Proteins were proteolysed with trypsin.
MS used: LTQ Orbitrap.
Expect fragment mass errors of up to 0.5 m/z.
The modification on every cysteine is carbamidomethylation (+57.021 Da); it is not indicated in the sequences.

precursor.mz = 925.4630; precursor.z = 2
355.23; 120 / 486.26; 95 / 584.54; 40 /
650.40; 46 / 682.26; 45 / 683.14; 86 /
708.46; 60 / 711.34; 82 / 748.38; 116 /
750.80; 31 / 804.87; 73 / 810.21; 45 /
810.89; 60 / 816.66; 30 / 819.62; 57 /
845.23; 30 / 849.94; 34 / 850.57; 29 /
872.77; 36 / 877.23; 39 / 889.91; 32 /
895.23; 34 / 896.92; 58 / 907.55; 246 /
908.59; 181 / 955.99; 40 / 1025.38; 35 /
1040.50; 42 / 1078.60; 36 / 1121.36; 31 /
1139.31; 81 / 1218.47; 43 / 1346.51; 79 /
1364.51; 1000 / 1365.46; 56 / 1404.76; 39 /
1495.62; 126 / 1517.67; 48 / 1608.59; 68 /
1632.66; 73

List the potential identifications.
LQIMPGASELCGFLDAK [99%]

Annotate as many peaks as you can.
[(355.23, "b3"), (486.26, "b4"), (650.40, "y6"), (683.14, "y13²⁺ or a7"), (711.34, "b7"), (748.38, "y14²⁺"), (804.87, "y15²⁺"), (810.21, "y7"), (1040.50, "b10"), (1121.36, "y10-H2O"), (1139.31, "y10"), (1346.51, "y13-H2O"), (1364.51, "y13"), (1365.46, "y13 M+1"), (1404.76, "b13"), (1495.62, "y14"), (1517.67, "b14"), (1608.59, "y15"), (1632.66, "b15")]